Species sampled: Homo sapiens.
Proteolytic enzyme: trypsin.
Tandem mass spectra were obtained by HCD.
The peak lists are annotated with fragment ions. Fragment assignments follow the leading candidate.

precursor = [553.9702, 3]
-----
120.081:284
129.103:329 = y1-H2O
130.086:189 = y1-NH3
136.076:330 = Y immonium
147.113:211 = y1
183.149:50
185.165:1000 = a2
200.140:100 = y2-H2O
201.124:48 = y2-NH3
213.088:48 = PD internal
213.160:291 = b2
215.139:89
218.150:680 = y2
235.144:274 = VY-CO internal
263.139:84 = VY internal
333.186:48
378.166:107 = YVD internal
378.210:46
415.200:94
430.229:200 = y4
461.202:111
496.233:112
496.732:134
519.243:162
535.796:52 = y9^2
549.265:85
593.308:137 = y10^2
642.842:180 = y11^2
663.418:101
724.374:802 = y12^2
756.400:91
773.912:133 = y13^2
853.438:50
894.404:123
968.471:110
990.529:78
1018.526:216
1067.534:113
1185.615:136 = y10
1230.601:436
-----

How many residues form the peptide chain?
A total of 14 residues.

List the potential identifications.
LVYVDLLREEPDAK
Assignment confidence: high

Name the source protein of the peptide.
BCL-6 corepressor (BCOR, Q6W2J9), residues 803 to 816.